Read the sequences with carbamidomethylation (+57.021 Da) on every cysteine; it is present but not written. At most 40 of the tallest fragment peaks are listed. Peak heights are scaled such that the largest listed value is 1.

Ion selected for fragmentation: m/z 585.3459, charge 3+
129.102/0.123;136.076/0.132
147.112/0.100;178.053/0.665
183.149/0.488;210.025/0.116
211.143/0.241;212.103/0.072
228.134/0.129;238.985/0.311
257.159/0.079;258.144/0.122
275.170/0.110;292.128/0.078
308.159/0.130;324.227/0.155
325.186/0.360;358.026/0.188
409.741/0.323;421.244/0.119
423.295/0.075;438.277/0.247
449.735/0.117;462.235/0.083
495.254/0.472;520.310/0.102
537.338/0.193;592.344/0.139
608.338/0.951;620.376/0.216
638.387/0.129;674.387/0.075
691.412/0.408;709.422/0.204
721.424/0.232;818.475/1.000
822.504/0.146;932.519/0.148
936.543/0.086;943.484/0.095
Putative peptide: NPILVTALNPIIGYQK - almost certain
Theoretical neutral mass: 1753.0138 Da
Precursor mass error: +1.2 ppm
Share of listed intensity explained: 79%
Source protein: Fumarate hydratase class II 2 (fumC2, Q51404)
Position in protein: 399-414
Order taken from the database: N1-P2, L4-V5, G13-Y14
Fragment assignments: y1 (147.112); y2 (275.170); y4 (495.254); y5 (608.338); y6 (721.424); y7 (818.475); y7^2+ (409.741); y8 (932.519); b2 (212.103); b3 (325.186); b5 (537.338); b6 (638.387); b7 (709.422); b8 (822.504); b9 (936.543); y1-18 (129.102); y2-18 (257.159); y2-17 (258.144); b3-17 (308.159); b4-17 (421.244); b5-17 (520.310); b6-18 (620.376); b7-18 (691.412); PI-28 internal (183.149); PI internal (211.143); LN internal (228.134); YQ internal (292.128); PIL internal (324.227); PILV internal (423.295); IGYQ internal (462.235); Y immonium (136.076)

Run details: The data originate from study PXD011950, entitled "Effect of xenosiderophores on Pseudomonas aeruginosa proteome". The biological material was derived from Pseudomonas aeruginosa PAO1. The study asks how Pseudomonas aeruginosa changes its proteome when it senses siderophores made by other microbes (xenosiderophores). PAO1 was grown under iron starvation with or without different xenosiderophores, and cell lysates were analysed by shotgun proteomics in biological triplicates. Digestion protease: trypsin. Acquisition was done on Q Exactive.